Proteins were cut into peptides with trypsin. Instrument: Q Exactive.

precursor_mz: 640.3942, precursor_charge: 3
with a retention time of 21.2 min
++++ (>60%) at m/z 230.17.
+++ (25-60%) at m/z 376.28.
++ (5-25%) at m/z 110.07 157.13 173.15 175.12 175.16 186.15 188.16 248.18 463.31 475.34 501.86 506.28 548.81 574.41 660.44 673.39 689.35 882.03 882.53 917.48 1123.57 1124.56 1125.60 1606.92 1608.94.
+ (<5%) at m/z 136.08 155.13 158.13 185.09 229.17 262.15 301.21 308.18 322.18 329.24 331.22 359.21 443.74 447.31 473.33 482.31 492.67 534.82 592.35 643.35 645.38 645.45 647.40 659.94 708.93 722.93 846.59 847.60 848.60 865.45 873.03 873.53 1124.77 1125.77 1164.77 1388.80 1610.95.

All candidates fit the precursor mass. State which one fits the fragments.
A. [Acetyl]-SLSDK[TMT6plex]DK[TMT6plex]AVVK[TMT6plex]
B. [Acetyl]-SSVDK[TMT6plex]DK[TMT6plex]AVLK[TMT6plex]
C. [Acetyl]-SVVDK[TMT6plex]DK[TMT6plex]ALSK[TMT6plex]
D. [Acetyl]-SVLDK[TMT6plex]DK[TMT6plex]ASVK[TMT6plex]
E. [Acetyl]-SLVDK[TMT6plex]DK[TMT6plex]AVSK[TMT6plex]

It is A, [Acetyl]-SLSDK[TMT6plex]DK[TMT6plex]AVVK[TMT6plex]. Matched b and y ion counts: 8 for A, 1 for B, 2 for C, 3 for D and 2 for E.

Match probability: 99%
Interpreted peaks:
y1	376.28
y2	475.34
y3	574.41
y4	645.45
y5^2	501.86
b6	917.48
b8^2	673.39
b9^2	722.93
cleaved tag	230.17